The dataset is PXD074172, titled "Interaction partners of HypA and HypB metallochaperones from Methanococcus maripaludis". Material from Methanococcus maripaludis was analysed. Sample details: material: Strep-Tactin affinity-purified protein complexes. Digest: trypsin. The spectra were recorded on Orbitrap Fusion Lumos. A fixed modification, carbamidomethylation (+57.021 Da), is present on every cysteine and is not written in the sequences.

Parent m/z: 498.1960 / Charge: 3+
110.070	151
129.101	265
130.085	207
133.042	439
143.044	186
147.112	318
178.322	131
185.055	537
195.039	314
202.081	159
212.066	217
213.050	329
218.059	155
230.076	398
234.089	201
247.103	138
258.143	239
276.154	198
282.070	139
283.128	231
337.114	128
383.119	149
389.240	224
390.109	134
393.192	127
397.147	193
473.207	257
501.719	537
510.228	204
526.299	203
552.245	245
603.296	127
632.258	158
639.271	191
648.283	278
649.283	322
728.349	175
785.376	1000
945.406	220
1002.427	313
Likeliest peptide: DNCTGCGSDHIEK - very strong, 99%
Modified residues: only the fixed ones
Formula: C56H89N19O25S2
Theoretical neutral mass: 1491.5718 Da
Bonds covered: 10 of 12
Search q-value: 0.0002
Protein match: Ribonucleoside-triphosphate reductase (HNP97_001646, A0A7J9S1K7)
Location: 724-736
Organism: Methanococcus maripaludis
Measured neutral mass: 1491.566 Da
Order not shown by the fragments: D1-N2, S8-D9
Explained peaks: 110.070 immonium H, 129.101 y1-H2O, 130.085 y1-NH3, 133.042 immonium C(cam), 147.112 y1, 202.081 a2, 212.066 b2-H2O, 213.050 b2-NH3, 218.059 internal-GC, 230.076 b2, 258.143 y2-H2O, 276.154 y2, 389.240 y3, 390.109 b3, 393.192 y7²⁺, 397.147 internal-GSDH, 473.207 y8²⁺, 501.719 y9²⁺, 526.299 y4, 552.245 y10²⁺, 632.258 y11²⁺, 728.349 y6, 785.376 y7, 945.406 y8, 1002.427 y9